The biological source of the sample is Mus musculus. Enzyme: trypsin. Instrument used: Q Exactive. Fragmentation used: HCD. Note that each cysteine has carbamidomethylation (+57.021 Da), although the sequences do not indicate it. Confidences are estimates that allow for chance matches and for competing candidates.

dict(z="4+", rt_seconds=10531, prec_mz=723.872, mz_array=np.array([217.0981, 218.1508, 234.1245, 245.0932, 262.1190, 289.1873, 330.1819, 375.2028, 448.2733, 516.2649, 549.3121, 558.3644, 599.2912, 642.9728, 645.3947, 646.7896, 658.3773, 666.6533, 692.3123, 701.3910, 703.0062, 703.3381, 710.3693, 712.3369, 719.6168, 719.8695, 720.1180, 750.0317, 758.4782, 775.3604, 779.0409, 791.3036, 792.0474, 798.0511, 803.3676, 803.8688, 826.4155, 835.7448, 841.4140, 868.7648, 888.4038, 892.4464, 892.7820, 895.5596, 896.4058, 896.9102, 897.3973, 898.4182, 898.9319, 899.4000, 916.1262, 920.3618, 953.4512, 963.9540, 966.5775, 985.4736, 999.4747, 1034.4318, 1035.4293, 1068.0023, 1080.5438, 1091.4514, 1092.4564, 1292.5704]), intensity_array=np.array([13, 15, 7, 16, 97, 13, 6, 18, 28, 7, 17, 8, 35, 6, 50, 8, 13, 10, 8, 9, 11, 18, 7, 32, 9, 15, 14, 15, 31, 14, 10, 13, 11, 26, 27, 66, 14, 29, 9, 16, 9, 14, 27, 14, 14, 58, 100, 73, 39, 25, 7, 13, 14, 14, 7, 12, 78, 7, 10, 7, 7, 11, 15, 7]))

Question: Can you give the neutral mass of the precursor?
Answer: Mass (neutral) 2891.459 Da, computed as (m/z − 1.00728) × 4.

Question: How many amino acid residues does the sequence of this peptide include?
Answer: A total of 26 residues.

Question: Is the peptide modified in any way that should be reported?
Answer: No reportable modification.

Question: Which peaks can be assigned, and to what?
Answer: 218.1508 (y2 +AK); 289.1873 (y3 +A); 558.3644 (y6 +GLV); 645.3947 (y7 +S); 758.4782 (y8 +I); 448.2733 (y9++ +H); 966.5775 (y10 +A); 549.3121 (y11++ +M); 658.3773 (y19+++); 701.3910 (y20+++ +E); 516.2649 (b4); 920.3618 (b7 +CDE); 692.3123 (b11++); 599.2912 (b15+++); 963.9540 (b16++ +M); 642.9728 (b16+++); 999.4747 (b17++ +A); 666.6533 (b17+++); 1068.0023 (b18++ +H); 712.3369 (b18+++); 750.0317 (b19+++ +I); 779.0409 (b20+++ +S); 798.0511 (b21+++ +G); 835.7448 (b22+++ +L); 868.7648 (b23+++ +V); 892.4464 (b24+++ +A); 916.1262 (b25+++ +A); 719.6168 (precursor-NH3++++); 719.8695 (precursor-NH3++++ 13C); 720.1180 (precursor-NH3++++ 13C2); 892.7820 (b24+++ 13C)

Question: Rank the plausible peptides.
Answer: MREVCDEVRAHLLADMAHISGLVAAK (99%)

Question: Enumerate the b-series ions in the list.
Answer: b4, b7, b11, b15, b16, b17, b18, b19, b20, b21, b22, b23, b24 and b25.